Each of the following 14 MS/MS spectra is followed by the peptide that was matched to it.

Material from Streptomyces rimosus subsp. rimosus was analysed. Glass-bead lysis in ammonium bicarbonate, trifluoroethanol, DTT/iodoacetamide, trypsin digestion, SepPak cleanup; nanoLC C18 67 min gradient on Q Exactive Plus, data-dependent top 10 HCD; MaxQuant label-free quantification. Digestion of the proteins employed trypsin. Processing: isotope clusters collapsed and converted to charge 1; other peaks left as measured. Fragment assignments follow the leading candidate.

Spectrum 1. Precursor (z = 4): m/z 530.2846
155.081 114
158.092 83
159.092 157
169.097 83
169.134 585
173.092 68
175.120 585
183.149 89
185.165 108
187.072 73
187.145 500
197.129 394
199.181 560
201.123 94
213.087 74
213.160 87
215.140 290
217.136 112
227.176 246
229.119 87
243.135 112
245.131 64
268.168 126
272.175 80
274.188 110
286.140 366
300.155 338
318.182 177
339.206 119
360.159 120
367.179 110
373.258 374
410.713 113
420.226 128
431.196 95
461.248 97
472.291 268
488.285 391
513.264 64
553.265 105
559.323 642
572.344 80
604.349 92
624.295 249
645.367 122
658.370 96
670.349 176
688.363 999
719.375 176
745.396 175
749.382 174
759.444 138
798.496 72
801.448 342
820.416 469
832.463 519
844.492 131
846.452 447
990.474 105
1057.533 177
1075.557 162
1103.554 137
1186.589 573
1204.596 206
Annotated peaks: y1 = 175.120, y2 = 274.188, y3 = 373.258, y4 = 488.285, y5 = 559.323, y6 = 688.363, y7 = 801.448, b2 = 197.129, b3 = 268.168, b4 = 339.206, b7 = 749.382, b8 = 820.416, b8++ = 410.713, b10 = 1103.554, b11 = 1204.596, y1-NH3 = 158.092, y6-H2O = 670.349, y13-NH3++ = 745.396, b11-H2O = 1186.589, a2 = 169.134, a10 = 1075.557, internal AP = 169.097, internal AD = 187.072, internal TL-CO = 187.145, internal LI-CO = 199.181, internal TL = 215.140, internal LI = 227.176, internal IE = 243.135, internal ADV = 286.140, imm. W = 159.092
Likeliest peptide: PVAAIC(cam)HAPWTLIEADVVR [highly likely]

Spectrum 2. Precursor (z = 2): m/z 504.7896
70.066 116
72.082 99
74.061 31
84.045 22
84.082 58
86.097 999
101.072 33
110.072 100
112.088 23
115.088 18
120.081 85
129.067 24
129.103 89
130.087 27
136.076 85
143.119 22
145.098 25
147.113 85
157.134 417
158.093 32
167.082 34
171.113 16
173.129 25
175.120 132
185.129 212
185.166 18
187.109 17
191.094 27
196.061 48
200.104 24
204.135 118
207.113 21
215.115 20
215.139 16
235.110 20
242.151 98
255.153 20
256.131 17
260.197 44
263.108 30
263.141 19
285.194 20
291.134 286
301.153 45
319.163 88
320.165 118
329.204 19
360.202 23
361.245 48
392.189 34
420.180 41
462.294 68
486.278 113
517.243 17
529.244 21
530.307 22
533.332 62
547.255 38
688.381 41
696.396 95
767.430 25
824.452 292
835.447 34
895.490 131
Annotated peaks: y1 = 147.113, y2 = 260.197, y3 = 361.245, y4 = 462.294, y5 = 533.332, y6 = 696.396, y7 = 767.430, y8 = 824.452, y9 = 895.490, b2 = 185.129, b3 = 242.151, y1-H2O = 129.103, y1-NH3 = 130.087, a2 = 157.134, internal AG-CO = 101.072, internal AG = 129.067, internal AGA = 200.104, internal AY-CO = 207.113, internal TL = 215.139, internal AY = 235.110, imm. T = 74.061, imm. K-NH3 = 84.082, imm. L/I = 86.097, imm. Y = 136.076
Likeliest peptide: LAGAYATTLK [almost certain]

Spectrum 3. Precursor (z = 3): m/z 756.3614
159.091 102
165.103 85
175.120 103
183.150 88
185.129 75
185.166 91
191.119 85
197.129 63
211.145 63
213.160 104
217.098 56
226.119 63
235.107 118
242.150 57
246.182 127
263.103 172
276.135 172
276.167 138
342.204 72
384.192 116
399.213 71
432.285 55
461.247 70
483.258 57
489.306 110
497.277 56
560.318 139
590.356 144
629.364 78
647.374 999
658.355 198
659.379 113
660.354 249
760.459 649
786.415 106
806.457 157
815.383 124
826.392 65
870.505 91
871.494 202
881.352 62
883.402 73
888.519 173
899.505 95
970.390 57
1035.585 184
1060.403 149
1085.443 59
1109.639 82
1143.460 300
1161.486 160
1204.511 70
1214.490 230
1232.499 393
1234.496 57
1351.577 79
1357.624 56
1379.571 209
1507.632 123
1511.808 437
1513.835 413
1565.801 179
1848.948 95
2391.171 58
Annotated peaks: y2 = 246.182, y4 = 432.285, y5 = 489.306, y6 = 590.356, y7 = 647.374, y8 = 760.459, y9 = 888.519, y10 = 1035.585, b2 = 263.103, b12 = 1232.499, b13 = 1379.571, b14 = 1507.632, y7-H2O = 629.364, y9-H2O = 870.505, y9-NH3 = 871.494, y16-H2O = 1511.808, b11-H2O = 1143.460, b12-H2O = 1214.490, a2 = 235.107, a12 = 1204.511, a13 = 1351.577, internal QI = 242.150, internal FQ = 276.135, imm. W = 159.091
Likeliest peptide: FDSSWDHGGATAFQIGTGSVVK [highly likely]

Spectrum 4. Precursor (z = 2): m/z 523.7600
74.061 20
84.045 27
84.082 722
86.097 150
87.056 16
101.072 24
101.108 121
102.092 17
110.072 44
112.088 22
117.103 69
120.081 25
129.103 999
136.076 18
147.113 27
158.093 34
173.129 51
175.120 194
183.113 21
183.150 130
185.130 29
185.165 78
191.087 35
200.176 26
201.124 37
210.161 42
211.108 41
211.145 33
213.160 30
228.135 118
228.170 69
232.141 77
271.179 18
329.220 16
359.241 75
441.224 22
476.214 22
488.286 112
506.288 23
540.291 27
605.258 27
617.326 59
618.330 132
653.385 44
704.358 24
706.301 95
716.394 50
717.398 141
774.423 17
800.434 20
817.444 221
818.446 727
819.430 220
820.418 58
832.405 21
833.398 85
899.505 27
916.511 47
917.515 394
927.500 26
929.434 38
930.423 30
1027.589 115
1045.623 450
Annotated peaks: y1 = 175.120, y2 = 232.141, y4 = 476.214, y5 = 605.258, y6 = 706.301, b2 = 228.135, y1-NH3 = 158.093, y8-H2O = 929.434, y8-NH3 = 930.423, b2-NH3 = 211.108, imm. T = 74.061, imm. E-H2O = 84.045, imm. L/I = 86.097, imm. Q = 101.072, imm. R-NH3 = 112.088
Likeliest peptide: VQLTEEDGR [highly likely]

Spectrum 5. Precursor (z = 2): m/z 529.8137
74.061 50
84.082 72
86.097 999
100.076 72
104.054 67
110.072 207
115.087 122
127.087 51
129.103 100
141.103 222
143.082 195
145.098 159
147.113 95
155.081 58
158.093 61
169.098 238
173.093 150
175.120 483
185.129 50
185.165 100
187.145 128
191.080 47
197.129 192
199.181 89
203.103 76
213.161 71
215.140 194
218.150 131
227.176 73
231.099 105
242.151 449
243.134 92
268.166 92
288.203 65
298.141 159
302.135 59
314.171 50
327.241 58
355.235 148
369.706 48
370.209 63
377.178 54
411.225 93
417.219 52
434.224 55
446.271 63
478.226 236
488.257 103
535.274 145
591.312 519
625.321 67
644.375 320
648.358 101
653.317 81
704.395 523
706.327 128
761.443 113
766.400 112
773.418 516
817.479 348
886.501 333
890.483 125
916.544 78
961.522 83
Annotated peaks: y1 = 175.120, y3 = 377.178, y4 = 478.226, y5 = 591.312, y6 = 704.395, y7 = 817.479, y8 = 916.544, b2 = 143.082, b3 = 242.151, b4 = 355.235, y1-NH3 = 158.093, a2 = 115.087, a4 = 327.241, internal VL-CO = 185.165, internal IT-CO = 187.145, internal IT-H2O = 197.129, internal LL-CO = 199.181, internal VL = 213.161, internal IT = 215.140, internal LL = 227.176, imm. T = 74.061, imm. L/I = 86.097
Likeliest peptide: AAVLLITSDR [almost certain]

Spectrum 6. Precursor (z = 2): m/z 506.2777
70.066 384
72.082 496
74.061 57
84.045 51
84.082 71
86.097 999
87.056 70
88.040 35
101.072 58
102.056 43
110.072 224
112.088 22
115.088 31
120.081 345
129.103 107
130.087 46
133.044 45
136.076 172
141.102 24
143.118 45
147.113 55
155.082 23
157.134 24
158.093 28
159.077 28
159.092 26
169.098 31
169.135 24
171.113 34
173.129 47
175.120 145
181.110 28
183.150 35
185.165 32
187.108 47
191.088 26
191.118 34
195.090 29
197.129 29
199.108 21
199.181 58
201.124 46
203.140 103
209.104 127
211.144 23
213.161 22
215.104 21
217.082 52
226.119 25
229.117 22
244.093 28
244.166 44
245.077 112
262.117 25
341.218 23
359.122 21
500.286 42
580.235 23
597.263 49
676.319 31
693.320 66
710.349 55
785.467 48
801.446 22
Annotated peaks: y2 = 203.140, b2 = 155.082, b6 = 597.263, b7 = 710.349, b6-NH3 = 580.235, b7-NH3 = 693.320, internal IV-CO = 185.165, internal IV = 213.161, internal PQ = 226.119, internal EN = 244.093, imm. P = 70.066, imm. V = 72.082, imm. E-H2O = 84.045, imm. L/I = 86.097, imm. N = 87.056, imm. Q = 101.072, imm. E = 102.056
Likeliest peptide: GPQAENIVLA [highly likely]

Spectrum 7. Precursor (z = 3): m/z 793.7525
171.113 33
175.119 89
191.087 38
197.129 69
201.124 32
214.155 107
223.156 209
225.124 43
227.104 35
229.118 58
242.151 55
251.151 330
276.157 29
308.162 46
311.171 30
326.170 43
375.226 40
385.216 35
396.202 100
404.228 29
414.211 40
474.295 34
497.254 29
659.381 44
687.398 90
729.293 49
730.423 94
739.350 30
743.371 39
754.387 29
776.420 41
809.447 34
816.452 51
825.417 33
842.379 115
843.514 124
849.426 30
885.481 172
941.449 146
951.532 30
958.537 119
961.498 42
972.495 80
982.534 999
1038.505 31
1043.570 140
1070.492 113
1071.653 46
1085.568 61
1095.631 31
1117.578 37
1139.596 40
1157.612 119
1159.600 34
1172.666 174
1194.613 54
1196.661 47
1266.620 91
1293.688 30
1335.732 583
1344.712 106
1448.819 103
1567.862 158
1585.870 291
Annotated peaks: y1 = 175.119, y4 = 404.228, y7 = 659.381, y9 = 885.481, y10 = 982.534, y11 = 1095.631, y12 = 1196.661, b7 = 729.293, b8 = 842.379, b9 = 941.449, b10 = 1070.492, b12-H2O = 1266.620, internal LAG = 242.151
Likeliest peptide: FSHGDANLVELTLPPEAALAGTR [highly likely]

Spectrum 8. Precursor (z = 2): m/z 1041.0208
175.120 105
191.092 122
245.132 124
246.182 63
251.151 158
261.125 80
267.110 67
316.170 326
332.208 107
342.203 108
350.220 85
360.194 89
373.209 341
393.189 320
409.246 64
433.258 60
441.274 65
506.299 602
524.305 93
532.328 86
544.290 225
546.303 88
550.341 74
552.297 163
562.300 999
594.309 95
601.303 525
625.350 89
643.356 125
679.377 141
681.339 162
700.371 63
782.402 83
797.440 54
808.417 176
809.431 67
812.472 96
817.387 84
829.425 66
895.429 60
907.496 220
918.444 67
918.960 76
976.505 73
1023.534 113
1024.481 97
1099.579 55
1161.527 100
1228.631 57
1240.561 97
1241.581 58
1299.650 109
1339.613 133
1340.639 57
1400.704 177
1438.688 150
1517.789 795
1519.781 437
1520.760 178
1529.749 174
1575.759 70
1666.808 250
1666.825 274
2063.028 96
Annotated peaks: y2 = 246.182, y3 = 409.246, y4 = 506.299, y5 = 643.356, y9 = 1099.579, y10 = 1228.631, y11 = 1299.650, y12 = 1400.704, y13 = 1529.749, y14 = 1666.808, y16++ = 918.960, b2 = 245.132, b3 = 316.170, b5 = 552.297, b6 = 681.339, b11 = 1240.561, b12 = 1339.613, b13 = 1438.688, b14 = 1575.759, b16++ = 918.444, a5 = 524.305, internal PYV = 360.194, internal VVHP = 433.258
Likeliest peptide: MLAVHETAEEEVVHPYVK [almost certain]

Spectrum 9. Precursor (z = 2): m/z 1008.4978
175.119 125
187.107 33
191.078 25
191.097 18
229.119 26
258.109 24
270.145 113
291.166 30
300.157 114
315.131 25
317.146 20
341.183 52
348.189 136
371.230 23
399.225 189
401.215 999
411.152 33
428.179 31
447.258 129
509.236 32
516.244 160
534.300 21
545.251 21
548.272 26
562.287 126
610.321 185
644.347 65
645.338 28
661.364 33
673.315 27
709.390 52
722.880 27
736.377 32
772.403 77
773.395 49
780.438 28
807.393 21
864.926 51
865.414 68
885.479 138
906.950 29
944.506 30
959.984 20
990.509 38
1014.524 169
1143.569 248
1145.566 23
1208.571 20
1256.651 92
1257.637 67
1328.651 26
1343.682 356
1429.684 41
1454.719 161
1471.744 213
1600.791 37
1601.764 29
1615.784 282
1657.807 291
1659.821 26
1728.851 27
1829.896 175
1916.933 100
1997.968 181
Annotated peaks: y1 = 175.119, y3 = 401.215, y4 = 516.244, y6 = 772.403, y7 = 885.479, y8 = 1014.524, y9 = 1143.569, y10 = 1256.651, y11 = 1343.682, y12 = 1471.744, y12++ = 736.377, y13 = 1600.791, y14 = 1657.807, y15 = 1728.851, y15++ = 864.926, y16 = 1829.896, y17 = 1916.933, b2 = 187.107, b7 = 673.315, b15 = 1615.784, y12-NH3 = 1454.719, b3-H2O = 270.145, b4-H2O = 341.183, internal EQ = 258.109, internal GEQ = 315.131, internal STAG = 317.146
Likeliest peptide: VSTAGEQSLEELQKDPER [almost certain]

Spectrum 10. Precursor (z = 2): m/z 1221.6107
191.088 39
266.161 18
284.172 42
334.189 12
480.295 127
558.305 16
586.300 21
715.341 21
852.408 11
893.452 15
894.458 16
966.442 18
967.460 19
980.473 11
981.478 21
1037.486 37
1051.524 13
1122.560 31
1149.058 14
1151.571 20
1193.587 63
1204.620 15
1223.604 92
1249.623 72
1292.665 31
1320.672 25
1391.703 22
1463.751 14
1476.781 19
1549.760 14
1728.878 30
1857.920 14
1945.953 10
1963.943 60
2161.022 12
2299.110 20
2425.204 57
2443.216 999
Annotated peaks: y2 = 284.172, y4 = 480.295, y8 = 893.452, y9 = 980.473, y10 = 1051.524, y11 = 1122.560, y12 = 1193.587, y13 = 1292.665, y15 = 1476.781, b5 = 586.300, b6 = 715.341, b9 = 966.442, b10 = 1037.486, b12 = 1249.623, b13 = 1320.672, b14 = 1391.703, b16 = 1549.760, y2-H2O = 266.161, a5 = 558.305, internal PVH = 334.189, y8 iso1 = 894.458
Likeliest peptide: ITAYHEGGHALVAAASPNSDPVHK [almost certain]

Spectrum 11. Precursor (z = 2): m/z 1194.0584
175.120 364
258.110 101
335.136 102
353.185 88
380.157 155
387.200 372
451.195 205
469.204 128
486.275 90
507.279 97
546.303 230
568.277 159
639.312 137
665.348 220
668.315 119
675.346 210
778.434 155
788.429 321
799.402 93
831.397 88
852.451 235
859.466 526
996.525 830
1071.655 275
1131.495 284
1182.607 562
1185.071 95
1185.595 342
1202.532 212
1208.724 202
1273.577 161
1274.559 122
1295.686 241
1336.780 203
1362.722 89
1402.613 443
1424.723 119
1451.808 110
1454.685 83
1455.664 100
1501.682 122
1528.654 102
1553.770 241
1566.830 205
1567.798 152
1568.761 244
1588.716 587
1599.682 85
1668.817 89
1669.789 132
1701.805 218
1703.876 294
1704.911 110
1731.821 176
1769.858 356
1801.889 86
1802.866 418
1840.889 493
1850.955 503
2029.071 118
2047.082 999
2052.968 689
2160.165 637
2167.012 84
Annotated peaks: y1 = 175.120, y3 = 387.200, y10 = 1131.495, y11 = 1202.532, y12 = 1273.577, y13 = 1402.613, y14 = 1501.682, y15 = 1588.716, y16 = 1701.805, b6 = 799.402, b3-H2O = 353.185, internal AGE = 258.110, internal WLSV = 486.275
Likeliest peptide: ELQEWLSVEAAGENSEEVPDR [almost certain]
Probably co-isolated: YGNPDATDEELWHALETAQAR, 2+, precursor 1194.05. Ions: b3 = 335.136, y5 = 546.303, y6 = 675.346, y7 = 788.429, y8 = 859.466, y9 = 996.525, y10 = 1182.607, y11 = 1295.686, y13 = 1553.770, b14 = 1599.682, y15 = 1769.858, y16 = 1840.889, y18 = 2052.968, y19 = 2167.012

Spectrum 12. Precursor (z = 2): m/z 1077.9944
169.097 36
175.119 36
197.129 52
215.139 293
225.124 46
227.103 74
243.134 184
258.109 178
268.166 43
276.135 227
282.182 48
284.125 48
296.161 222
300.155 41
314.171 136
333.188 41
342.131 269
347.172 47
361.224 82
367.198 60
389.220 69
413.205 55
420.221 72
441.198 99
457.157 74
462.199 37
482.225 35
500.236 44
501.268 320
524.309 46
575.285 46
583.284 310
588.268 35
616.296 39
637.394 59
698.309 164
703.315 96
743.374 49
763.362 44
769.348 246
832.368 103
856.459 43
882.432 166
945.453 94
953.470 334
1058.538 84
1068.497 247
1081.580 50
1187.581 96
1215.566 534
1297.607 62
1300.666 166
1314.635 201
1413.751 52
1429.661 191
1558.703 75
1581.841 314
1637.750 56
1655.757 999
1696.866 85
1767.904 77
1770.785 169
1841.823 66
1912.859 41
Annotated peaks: y1 = 175.119, y3 = 333.188, y4 = 420.221, y5 = 583.284, y6 = 698.309, y7 = 769.348, y8 = 882.432, y9 = 953.470, y10 = 1068.497, y11 = 1215.566, y12 = 1314.635, y13 = 1429.661, y14 = 1558.703, y15 = 1655.757, y16 = 1770.785, y17 = 1841.823, y18 = 1912.859, b2 = 243.134, b3 = 314.171, b5 = 500.236, y12-NH3 = 1297.607, y15-H2O = 1637.750, b2-H2O = 225.124, b3-H2O = 296.161, b4-H2O = 367.198, b5-H2O = 482.225, a2 = 215.139, internal PE = 227.103, internal AAD = 258.109, internal ADP = 284.125, internal DAL = 300.155, internal DPE = 342.131, internal PEDV = 441.198, internal DPED = 457.157, internal PEDVF = 588.268
Likeliest peptide: EIAADPEDVFDALADYSGTR [almost certain]

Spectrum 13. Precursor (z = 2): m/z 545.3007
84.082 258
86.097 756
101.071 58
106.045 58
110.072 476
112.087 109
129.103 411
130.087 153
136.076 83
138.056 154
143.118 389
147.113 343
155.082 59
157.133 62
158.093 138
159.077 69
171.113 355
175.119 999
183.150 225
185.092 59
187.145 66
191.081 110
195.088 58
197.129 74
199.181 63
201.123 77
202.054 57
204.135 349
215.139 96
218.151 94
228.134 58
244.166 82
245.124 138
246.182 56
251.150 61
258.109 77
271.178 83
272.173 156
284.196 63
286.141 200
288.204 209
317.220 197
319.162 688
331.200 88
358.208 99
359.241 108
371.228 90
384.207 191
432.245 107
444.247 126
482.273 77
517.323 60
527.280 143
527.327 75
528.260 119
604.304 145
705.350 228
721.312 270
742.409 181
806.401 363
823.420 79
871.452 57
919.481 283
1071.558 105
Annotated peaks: y1 = 175.119, y5 = 604.304, y6 = 705.350, y7 = 806.401, y8 = 919.481, b2 = 171.113, b3 = 284.196, y1-NH3 = 158.093, a2 = 143.118, imm. L/I = 86.097, imm. Q = 101.071, imm. R-NH3 = 112.087
Likeliest peptide: AVLTTTEQAR [almost certain]

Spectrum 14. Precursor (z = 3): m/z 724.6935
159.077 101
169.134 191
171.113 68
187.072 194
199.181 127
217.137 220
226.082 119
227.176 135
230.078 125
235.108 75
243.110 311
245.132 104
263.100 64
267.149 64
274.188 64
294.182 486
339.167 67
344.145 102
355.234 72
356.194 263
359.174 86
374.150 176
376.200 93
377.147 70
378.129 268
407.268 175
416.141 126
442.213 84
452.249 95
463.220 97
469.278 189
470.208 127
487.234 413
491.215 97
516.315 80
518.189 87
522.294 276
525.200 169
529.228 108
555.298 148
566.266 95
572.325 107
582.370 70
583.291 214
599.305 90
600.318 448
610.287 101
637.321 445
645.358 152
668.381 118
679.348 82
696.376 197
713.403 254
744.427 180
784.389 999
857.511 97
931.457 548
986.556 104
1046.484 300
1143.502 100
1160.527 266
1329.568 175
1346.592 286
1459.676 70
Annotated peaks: y2 = 294.182, y3 = 407.268, y4 = 522.294, y5 = 637.321, y6 = 784.389, y7 = 931.457, y8 = 1046.484, y9 = 1160.527, y11 = 1346.592, y12 = 1459.676, b2 = 245.132, b3 = 359.174, b4 = 487.234, b5 = 600.318, b6 = 713.403, y9-NH3 = 1143.502, y11-NH3 = 1329.568, b4-NH3 = 470.208, b5-NH3 = 583.291, b6-NH3 = 696.376, a2 = 217.137, a5 = 572.325, internal GE-CO = 159.077, internal LG = 171.113, internal GE = 187.072, internal LL-CO = 199.181, internal LL = 227.176, internal ND = 230.078, internal NQ = 243.110, internal DDI = 344.145, internal QLL = 355.234, internal NQL = 356.194, internal MNQ = 374.150, internal NDF = 377.147, internal FDD = 378.129, internal GEND = 416.141, internal NQLL = 469.278, internal FDDI = 491.215, internal DFFD = 525.200
Likeliest peptide: IMNQLLLGENDFFDDIFK [almost certain]